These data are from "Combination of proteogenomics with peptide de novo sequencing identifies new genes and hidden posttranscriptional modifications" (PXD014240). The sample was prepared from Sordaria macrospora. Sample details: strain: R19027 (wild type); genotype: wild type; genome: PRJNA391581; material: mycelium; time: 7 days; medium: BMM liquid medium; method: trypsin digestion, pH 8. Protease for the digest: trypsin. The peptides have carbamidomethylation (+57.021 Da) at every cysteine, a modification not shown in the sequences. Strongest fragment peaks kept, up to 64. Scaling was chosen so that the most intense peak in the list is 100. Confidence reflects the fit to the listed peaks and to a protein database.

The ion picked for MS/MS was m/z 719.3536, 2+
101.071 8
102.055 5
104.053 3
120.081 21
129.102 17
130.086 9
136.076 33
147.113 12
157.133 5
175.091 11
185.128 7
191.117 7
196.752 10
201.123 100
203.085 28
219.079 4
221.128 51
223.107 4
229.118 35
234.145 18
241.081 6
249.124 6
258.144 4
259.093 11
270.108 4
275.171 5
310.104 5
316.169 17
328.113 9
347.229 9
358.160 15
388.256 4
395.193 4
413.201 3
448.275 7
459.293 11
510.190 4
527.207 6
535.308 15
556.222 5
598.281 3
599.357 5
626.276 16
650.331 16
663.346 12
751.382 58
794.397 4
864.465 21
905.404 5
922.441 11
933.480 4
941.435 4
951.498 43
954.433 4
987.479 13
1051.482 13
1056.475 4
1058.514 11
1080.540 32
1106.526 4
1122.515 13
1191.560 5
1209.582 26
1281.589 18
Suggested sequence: DIEESITDSTISK, probability 99%
Chemical formula: C59H100N14O27; Calculated mass: 1436.6882 Da; Intensity explained: 53%; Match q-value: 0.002; Protein's organism: Sordaria macrospora; Measured neutral mass: 1436.693 Da; Order not fixed by the main ion series: D1-I2
Labelled peaks: 102.055 imm(E), 129.102 y1-18, 130.086 y1-17, 147.113 y1, 201.123 a2, 229.118 b2, 234.145 y2, 241.081 EE-18 internal, 259.093 EE internal, 347.229 y3, 358.160 b3, 448.275 y4, 535.308 y5, 556.222 b5-18, 650.331 y6, 751.382 y7, 864.465 y8, 933.480 y9-18, 951.498 y9, 1080.540 y10, 1209.582 y11